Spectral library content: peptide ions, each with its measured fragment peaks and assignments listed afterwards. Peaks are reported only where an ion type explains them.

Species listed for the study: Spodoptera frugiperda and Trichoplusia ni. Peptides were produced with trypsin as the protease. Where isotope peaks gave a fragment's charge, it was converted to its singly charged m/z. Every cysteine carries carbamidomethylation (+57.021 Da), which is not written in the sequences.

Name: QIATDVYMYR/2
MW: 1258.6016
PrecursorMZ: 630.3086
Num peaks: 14
136.076 4 imm(Y)
175.119 11 y1
214.155 27 a2
224.141 8 b2-H2O
242.148 3 b2
296.161 3 b3-NH3
338.182 4 y2
469.228 4 y3
632.286 31 y4
731.359 33 y5
846.379 23 y6
947.429 35 y7
1018.464 100 y8
1131.567 4 y9
Estimated probability: 99%

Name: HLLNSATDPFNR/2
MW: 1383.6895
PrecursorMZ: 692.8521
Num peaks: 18
175.119 5 y1
223.156 43 a2
251.150 52 b2
346.224 19 b3-H2O
364.233 7 b3
478.277 2 b4
516.257 6 y4-NH3
533.283 100 y4
684.344 4 prec-NH3++
749.354 2 y6
820.400 4 y7
852.421 16 b8
907.430 10 y8
1021.470 31 y9
1117.532 5 y10-NH3
1134.554 88 y10
1247.643 22 y11
1384.697 30 prec
Estimated probability: 99%

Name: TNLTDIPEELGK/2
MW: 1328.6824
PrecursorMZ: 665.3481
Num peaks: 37
129.102 3 y1-H2O
130.087 2 y1-NH3
147.113 3 y1
186.124 2 y2-H2O
188.103 4 a2
198.087 3 b2-H2O
199.072 4 b2-NH3
200.140 4 NL-CO internal
204.134 8 y2
215.139 3 LT internal
216.098 70 b2
227.103 4 PE internal
228.135 2 NL internal
311.172 3 b3-H2O
312.156 6 b3-NH3
317.219 11 y3
329.182 12 b3
356.145 18 PEE internal
412.222 2 b4-H2O
413.206 4 b4-NH3
428.251 3 y4-H2O
430.231 3 b4
446.262 7 y4
469.230 14 IPEE internal
526.250 5 PEELG internal
528.234 3 b5-NH3
545.256 4 b5
575.305 2 y5
641.318 2 b6-NH3
654.345 7 y6-H2O
672.357 100 y6
785.442 26 y7
900.468 33 y8
983.507 3 y9-H2O
1001.515 59 y9
1096.580 2 y10-H2O
1114.598 27 y10
Estimated probability: 99%

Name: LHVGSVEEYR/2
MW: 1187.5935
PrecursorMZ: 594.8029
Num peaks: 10
175.119 10 y1
223.156 9 a2
251.151 52 b2
338.180 11 y2
350.219 12 b3
586.296 5 prec-NH3++
782.368 2 y6
839.389 62 y7
938.458 100 y8
1075.517 23 y9
Estimated probability: 99%

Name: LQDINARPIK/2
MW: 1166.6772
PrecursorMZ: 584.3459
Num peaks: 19
129.102 2 y1-H2O
130.086 2 y1-NH3
147.113 8 y1
183.150 1 PI-CO internal
211.144 4 PI internal
225.123 7 b2-NH3
242.150 19 b2
244.093 7 QD internal
340.151 3 b3-NH3
357.178 21 b3
357.250 33 y3
463.775 2 y8++
518.800 6 y9-H2O++
698.432 37 y6
909.517 10 y8-NH3
926.543 100 y8
1021.580 5 b9
1037.577 29 y9-NH3
1054.603 23 y9
Estimated probability: 99%